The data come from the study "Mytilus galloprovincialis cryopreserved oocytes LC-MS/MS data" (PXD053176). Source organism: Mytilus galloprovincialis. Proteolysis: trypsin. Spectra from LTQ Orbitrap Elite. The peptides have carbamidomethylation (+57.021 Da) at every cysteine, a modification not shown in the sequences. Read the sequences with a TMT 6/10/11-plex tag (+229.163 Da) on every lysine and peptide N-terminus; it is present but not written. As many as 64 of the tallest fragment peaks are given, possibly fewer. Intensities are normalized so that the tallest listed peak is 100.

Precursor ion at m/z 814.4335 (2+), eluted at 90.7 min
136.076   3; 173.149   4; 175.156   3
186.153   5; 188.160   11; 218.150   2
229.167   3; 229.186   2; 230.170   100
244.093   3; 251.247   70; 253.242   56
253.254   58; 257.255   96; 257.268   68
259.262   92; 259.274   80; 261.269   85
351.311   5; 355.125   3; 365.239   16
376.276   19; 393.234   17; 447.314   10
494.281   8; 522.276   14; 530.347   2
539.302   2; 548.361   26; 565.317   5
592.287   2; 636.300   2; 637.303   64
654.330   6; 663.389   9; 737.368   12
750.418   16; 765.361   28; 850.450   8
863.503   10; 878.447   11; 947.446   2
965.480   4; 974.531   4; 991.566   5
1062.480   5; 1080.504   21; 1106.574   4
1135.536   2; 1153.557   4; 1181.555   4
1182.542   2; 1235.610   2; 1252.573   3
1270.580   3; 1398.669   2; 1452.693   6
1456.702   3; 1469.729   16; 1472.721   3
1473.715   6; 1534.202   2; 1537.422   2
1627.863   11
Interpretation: YEDQLSDTAK
Assignment confidence: almost certain, 99%
Not ruled out: none
PTMs: only the fixed ones
Chemical formula: C65[13C]8H116N14[15N]2O25
Theoretical neutral mass: 1626.8507 Da
Bond coverage: 9 of 9
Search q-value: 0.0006
Protein: Protocadherin Fat 4 (MGAL_10B040811, A0A8B6CNR6)
Location: 3120-3129
Observed mass: 1626.852 Da
Residues the ladder does not order: none
Fragment annotation: 376.276 y1, 447.314 y2, 548.361 y3, 663.389 y4, 750.418 y5, 863.503 y6, 991.566 y7, 393.234 b1, 522.276 b2, 637.303 b3, 765.361 b4, 878.447 b5, 965.480 b6, 1080.504 b7, 1181.555 b8, 530.347 y3-H2O, 974.531 y7-NH3, 365.239 a1, 494.281 a2, 737.368 a4, 850.450 a5, 1153.557 a8, 1627.863 prec, 136.076 imm(Y), 230.170 whole tag